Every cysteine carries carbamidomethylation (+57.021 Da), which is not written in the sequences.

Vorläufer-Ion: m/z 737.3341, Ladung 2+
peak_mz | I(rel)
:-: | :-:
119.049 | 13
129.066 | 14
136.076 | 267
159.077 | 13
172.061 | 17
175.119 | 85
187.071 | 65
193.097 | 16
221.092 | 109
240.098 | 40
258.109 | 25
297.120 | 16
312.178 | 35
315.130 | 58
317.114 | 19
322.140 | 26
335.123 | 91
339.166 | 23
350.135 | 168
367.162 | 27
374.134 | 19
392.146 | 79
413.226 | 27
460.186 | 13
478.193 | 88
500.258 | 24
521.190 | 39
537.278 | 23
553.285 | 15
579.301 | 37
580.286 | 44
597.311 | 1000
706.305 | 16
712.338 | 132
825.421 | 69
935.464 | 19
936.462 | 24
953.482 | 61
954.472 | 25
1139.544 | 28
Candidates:
  [+42.0106]-EYGEQIDPSTHR: 0.99
Formula: C62H92N18O24
Calculated monoisotopic mass: 1472.6532 Da
Mass error: +0.3 ppm
Share of listed intensity explained: 93%
Fragment annotation: y5 = 597.31, Imm-Y = 136.08, int. YGE = 350.14, y6 = 712.34, int. YG = 221.09, b2 = 335.12, int. YGEQ = 478.19, y1 = 175.12, b3 = 392.15, y7 = 825.42, int. GE = 187.07, y8 = 953.48, int. GEQ = 315.13, y5-17 = 580.29, int. EQ-18 = 240.10, b4 = 521.19, y5-18 = 579.30, y2 = 312.18, y10 = 1139.54, y3 = 413.23, int. EQ = 258.11, y8-17 = 936.46, y4 = 500.26, b3-18 = 374.13, y8-18 = 935.46, b2-18 = 317.11, b1 = 172.06, int. YG-28 = 193.10, int. GEQ-18 = 297.12, int. GE-28 = 159.08

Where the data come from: In terms of species, the sample is from Homo sapiens. Protease for the digest: trypsin. For these spectra the fragmentation method was HCD.